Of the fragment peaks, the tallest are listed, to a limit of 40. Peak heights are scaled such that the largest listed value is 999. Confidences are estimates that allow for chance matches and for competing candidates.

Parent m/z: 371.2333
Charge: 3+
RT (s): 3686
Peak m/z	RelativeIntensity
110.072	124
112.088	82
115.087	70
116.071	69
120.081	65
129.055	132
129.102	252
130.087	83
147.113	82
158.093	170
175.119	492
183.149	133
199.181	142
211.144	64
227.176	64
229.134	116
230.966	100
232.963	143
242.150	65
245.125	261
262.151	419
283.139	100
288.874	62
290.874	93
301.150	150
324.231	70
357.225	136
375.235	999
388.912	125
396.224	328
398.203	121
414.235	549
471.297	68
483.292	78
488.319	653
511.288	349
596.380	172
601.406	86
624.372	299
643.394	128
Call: DGKLPLLLSR
Assignment confidence: 0.99
Modified residues: none; Elemental formula: C50H90N14O14; Error: +1.8 ppm; Share of listed intensity explained: 76%; Bonds covered: 7 of 9; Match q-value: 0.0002; Residues whose order the peaks leave open: D1-K3
Identified fragments: 112.088 (imm R-NH3) | 158.093 (y1-NH3) | 175.119 (y1) | 183.149 (internal-LP-CO) | 199.181 (internal-LL-CO) | 211.144 (internal-LP) | 227.176 (internal-LL) | 245.125 (y2-NH3) | 262.151 (y2) | 283.139 (b3-H2O) | 301.150 (b3) | 324.231 (internal-LPL) | 357.225 (y3-H2O) | 375.235 (y3) | 396.224 (b4-H2O) | 414.235 (b4) | 471.297 (y4-NH3) | 483.292 (a5) | 488.319 (y4) | 511.288 (b5) | 596.380 (a6) | 601.406 (y5) | 624.372 (b6)

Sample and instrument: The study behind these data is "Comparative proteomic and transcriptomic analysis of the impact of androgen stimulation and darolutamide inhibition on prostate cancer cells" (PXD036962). Taxonomy: Homo sapiens. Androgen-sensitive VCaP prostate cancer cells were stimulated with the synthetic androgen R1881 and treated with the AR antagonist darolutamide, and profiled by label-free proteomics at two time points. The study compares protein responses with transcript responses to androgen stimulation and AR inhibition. Experimental condition: strain: VCaP; material: prostate cancer cell line. Digestion protease: trypsin. Mass spectrometer Q Exactive Plus, fragmentation HCD.